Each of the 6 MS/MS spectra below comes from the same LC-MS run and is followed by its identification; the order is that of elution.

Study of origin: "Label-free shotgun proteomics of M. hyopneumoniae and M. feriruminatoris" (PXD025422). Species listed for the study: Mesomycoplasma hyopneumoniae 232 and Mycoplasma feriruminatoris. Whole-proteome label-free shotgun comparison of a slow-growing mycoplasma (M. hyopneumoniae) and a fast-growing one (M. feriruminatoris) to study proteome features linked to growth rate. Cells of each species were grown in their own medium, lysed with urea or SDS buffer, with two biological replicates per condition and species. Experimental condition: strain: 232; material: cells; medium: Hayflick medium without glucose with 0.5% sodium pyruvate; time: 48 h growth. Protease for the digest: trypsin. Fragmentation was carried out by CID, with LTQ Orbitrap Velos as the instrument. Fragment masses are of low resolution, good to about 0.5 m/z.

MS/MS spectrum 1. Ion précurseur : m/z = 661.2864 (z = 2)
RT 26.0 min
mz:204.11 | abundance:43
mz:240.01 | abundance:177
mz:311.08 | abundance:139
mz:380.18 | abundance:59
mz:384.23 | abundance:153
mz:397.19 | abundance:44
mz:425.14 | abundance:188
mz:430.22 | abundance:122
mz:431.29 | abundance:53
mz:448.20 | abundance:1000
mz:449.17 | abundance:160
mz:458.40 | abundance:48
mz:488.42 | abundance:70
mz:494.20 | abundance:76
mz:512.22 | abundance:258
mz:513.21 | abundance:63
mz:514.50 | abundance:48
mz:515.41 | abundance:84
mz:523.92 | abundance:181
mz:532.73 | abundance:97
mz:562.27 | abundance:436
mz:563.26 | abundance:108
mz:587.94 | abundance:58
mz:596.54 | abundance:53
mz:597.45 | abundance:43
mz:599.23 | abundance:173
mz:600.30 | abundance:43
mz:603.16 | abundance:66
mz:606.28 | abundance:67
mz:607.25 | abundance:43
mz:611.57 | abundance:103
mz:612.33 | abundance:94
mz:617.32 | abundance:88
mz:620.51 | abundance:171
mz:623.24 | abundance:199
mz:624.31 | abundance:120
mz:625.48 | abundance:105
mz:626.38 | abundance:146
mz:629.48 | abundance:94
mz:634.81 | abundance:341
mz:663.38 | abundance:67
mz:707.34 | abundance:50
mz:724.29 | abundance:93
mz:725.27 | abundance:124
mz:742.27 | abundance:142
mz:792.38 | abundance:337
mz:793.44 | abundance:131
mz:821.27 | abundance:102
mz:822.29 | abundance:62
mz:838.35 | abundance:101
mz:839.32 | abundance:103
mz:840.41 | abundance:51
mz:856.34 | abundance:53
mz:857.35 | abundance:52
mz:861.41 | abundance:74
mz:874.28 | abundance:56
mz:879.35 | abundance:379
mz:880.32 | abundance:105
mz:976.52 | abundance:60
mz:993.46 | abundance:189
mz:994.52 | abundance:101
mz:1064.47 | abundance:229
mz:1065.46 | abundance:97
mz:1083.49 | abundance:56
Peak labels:
  448.20 y4
  562.27 y5
  879.35 y8
  792.38 y7
  512.22 b5-18
  1064.47 y10
  993.46 y9
  425.14 b4-18
  523.92 y10-18^2
  240.01 b2-18
  449.17 y4+i
  742.27 b7-18
  311.08 b3-18
  793.44 y7+i
  430.22 y4-18
  563.26 y5+i
  880.32 y8+i
  994.52 y9+i
  532.73 y10^2
  1065.46 y10+i
  861.41 y8-18
  663.38 y6
  874.28 b8
  856.34 b8-18
  204.11 y2
Candidates:
1. EQANSETNPM(+15.99)GK	almost certain
Intensity explained: 58%
Protein: P110 membrane protein (p110, Q600G1)

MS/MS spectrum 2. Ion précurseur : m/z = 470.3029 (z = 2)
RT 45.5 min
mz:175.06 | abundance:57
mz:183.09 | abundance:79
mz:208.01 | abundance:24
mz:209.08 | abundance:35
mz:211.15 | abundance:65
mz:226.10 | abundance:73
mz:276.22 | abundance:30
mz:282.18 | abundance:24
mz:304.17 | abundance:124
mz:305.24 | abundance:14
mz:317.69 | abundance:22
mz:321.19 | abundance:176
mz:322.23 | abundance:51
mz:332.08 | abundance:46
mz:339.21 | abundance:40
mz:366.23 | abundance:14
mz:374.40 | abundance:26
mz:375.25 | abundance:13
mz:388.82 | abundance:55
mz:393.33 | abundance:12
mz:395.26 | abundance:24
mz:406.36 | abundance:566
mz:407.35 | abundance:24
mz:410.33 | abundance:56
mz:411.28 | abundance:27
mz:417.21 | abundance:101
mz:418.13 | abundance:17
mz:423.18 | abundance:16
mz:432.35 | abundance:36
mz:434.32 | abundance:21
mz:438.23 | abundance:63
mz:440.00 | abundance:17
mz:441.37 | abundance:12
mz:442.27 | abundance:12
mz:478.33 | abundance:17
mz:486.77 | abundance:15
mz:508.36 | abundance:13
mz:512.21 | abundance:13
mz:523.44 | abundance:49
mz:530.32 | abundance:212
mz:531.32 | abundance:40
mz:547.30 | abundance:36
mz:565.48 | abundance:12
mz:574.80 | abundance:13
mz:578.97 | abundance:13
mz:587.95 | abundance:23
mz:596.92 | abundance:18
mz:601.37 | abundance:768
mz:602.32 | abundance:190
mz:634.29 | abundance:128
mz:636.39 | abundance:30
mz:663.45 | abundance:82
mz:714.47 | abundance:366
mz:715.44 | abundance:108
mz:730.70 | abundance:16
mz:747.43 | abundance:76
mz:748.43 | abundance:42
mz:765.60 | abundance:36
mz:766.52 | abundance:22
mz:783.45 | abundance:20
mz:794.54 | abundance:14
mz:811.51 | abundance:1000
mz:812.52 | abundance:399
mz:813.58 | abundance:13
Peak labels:
  811.51 y7
  601.37 y5
  406.36 y7^2
  812.52 y7+i
  714.47 y6
  530.32 y4
  602.32 y5+i
  321.19 b3-18
  304.17 y2
  715.44 y6+i
  417.21 y3
  747.43 b7-18
  226.10 b2
  175.06 y1
  410.33 b4
  523.44 b5
  531.32 y4+i
  339.21 b3
  765.60 b7
  209.08 b2-17
  636.39 b6
  766.52 b7+i
  418.13 y3+i
Candidates:
1. KPIALLER	almost certain
Intensity explained: 79%
Protein: Large ribosomal subunit protein uL13 (rplM, Q5ZZN5)

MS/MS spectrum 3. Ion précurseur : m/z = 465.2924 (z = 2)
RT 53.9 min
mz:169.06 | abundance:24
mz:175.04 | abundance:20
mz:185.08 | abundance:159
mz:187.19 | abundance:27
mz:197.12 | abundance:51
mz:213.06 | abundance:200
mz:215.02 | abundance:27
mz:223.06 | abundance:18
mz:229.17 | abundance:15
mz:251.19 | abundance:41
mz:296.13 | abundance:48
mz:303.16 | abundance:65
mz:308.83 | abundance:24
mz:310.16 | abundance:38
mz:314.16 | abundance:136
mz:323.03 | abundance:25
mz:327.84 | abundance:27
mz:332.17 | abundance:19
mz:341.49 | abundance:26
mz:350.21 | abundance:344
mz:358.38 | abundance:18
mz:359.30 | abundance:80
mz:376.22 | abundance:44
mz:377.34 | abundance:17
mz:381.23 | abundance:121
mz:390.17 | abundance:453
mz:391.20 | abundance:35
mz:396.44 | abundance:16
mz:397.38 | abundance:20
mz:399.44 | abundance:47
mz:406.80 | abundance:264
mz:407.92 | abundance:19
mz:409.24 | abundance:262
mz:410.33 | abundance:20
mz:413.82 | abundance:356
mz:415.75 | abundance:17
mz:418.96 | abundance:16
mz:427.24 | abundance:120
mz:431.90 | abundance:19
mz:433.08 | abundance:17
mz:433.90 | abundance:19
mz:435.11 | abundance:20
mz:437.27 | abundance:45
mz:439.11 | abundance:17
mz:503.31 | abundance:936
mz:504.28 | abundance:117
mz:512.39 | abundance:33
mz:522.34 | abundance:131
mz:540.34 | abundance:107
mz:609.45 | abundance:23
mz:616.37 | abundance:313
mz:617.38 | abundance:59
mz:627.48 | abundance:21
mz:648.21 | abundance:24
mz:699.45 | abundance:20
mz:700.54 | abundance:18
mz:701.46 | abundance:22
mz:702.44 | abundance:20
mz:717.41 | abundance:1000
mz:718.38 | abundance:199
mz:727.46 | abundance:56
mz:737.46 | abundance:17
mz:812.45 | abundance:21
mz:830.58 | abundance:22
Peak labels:
  717.41 y6
  503.31 y4
  390.17 y3
  350.21 y6-18^2
  616.37 y5
  406.80 y7-18^2
  409.24 b4-18
  213.06 b2
  718.38 y6+i
  185.08 a2
  314.16 b3
  522.34 b5-18
  427.24 b4
  504.28 y4+i
  540.34 b5
  359.30 y6^2
  303.16 y2
  617.38 y5+i
  727.46 a7
  296.13 b3-18
  391.20 y3+i
  512.39 a5
  308.83 y5^2
  609.45 b6-18
  830.58 y7
  812.45 y7-18
  627.48 b6
  175.04 y1
  410.33 b4-18+i
Candidates:
1. VLTIISQR	almost certain
Intensity explained: 80%
Protein: Large ribosomal subunit protein uL29 (rpl29, Q601K6)

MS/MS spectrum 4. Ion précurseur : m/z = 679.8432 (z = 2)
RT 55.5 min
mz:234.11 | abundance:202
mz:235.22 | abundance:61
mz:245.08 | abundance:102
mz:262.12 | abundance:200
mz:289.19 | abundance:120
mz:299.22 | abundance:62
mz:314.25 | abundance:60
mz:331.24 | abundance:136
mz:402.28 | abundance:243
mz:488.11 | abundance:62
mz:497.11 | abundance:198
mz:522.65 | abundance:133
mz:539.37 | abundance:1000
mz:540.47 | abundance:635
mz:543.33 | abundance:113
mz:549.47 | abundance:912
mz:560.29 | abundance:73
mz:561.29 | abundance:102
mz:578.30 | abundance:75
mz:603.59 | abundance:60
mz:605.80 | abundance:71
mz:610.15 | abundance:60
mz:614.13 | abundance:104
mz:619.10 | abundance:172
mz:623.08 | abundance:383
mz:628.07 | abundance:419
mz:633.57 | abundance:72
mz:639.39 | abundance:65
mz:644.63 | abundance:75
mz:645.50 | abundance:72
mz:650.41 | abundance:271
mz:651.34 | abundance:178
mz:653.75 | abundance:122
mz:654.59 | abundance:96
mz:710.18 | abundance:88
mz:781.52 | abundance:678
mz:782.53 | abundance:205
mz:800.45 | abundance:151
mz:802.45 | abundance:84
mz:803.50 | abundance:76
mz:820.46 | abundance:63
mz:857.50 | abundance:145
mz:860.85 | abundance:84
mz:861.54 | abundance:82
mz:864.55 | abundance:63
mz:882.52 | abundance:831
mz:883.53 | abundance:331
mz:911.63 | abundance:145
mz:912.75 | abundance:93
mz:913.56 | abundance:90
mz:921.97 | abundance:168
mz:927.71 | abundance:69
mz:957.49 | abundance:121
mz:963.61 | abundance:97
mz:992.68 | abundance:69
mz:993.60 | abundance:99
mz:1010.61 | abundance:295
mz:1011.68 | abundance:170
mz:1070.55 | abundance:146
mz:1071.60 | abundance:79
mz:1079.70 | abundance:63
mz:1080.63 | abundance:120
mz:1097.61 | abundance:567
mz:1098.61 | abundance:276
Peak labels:
  539.37 y4
  549.47 y9^2
  882.52 y7
  781.52 y6
  1097.61 y9
  623.08 y10^2
  883.53 y7+i
  1010.61 y8
  1098.61 y9+i
  650.41 y5-18
  402.28 y3
  782.53 y6+i
  234.11 a2
  262.12 b2
  1011.68 y8+i
  1070.55 b9
  331.24 b3-18
  957.49 b8
  289.19 y2
  561.29 b5-17
  245.08 b2-17
  802.45 b7-18
  1071.60 b9+i
  578.30 b5
  560.29 b5-18
  992.68 y8-18
  1079.70 y9-18
  820.46 b7
  864.55 y7-18
Candidates:
1. NFSQTIEHLNR	almost certain
Intensity explained: 64%
Protein: Uncharacterized protein (mhp385, Q600R9)

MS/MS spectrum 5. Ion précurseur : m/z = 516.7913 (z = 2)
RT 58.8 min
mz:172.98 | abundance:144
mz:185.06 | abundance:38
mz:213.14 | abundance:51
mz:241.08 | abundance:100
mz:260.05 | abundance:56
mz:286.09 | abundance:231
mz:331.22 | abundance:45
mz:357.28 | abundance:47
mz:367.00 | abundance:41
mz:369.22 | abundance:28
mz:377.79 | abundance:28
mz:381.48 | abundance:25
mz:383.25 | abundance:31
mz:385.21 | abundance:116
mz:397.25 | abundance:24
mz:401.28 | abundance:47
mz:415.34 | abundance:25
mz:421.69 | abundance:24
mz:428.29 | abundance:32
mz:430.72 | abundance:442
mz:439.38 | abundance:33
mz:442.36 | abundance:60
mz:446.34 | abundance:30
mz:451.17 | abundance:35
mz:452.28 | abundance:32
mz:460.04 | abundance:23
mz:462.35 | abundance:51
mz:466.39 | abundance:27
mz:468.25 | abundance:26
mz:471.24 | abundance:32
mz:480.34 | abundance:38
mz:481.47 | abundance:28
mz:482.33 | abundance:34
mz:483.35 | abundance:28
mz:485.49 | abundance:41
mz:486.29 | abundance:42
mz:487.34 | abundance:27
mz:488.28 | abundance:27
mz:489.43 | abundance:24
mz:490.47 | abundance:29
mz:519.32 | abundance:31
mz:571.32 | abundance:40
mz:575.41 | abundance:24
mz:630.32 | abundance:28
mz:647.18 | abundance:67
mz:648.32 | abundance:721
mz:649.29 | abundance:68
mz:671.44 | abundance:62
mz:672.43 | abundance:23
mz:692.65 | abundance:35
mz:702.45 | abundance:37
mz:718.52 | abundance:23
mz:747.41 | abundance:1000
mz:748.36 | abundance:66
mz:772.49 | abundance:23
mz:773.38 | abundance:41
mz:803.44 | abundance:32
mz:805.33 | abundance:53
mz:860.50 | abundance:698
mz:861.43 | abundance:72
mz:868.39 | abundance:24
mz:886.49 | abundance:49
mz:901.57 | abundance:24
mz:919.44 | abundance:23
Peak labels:
  747.41 y7
  648.32 y6
  860.50 y8
  430.72 y8^2
  286.09 b3
  172.98 b2
  385.21 b4
  861.43 y8+i
  649.29 y6+i
  748.36 y7+i
  462.35 y4
  886.49 b9
  357.28 a4
  331.22 y3
  486.29 a5
  773.38 b8
  571.32 b6
  702.45 b7
  519.32 y5
  630.32 y6-18
  868.39 b9-18
Candidates:
1. TAIVEGMALK	almost certain
Intensity explained: 72%
Protein: ATP-dependent serine proteinase, heat shock protein (clpB, Q601C4)

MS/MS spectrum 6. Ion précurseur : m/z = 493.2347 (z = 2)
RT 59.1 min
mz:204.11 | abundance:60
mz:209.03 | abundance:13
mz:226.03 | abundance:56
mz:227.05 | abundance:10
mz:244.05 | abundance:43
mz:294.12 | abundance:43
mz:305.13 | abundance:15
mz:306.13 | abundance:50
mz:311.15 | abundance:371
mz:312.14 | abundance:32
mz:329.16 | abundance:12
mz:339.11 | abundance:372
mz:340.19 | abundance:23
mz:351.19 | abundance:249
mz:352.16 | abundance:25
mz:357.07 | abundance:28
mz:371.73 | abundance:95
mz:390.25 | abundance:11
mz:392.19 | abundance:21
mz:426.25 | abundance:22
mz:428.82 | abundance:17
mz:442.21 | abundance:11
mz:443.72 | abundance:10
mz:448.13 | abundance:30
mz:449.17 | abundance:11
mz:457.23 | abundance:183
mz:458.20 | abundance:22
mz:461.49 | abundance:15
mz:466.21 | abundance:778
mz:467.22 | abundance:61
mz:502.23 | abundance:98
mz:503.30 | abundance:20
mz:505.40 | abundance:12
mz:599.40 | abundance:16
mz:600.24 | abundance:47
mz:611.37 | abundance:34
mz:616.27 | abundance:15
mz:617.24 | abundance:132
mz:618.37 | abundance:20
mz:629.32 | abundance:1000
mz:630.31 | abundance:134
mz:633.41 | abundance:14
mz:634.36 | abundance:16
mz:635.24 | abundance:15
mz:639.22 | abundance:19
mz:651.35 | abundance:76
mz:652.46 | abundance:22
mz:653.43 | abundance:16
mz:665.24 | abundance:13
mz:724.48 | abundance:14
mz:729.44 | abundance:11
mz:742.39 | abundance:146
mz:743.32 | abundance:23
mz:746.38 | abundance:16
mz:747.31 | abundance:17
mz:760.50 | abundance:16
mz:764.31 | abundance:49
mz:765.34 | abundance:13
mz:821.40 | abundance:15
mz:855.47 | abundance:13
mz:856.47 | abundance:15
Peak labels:
  629.32 y5
  466.21 y4
  339.11 b3-18
  351.19 y3
  742.39 y6
  630.31 y5+i
  617.24 b5-18
  502.23 b4-18
  371.73 y6^2
  467.22 y4+i
  204.11 y2
  226.03 b2-18
  306.13 y5-18^2
  764.31 b6-18
  244.05 b2
  611.37 y5-18
  448.13 y4-18
  357.07 b3
  352.16 y3+i
  743.32 y6+i
  618.37 b5-18+i
  503.30 b4-18+i
Candidates:
1. ENIYDFGK	almost certain
Intensity explained: 74%
Protein: Protein p97 cilium adhesin (P97, Q601L9)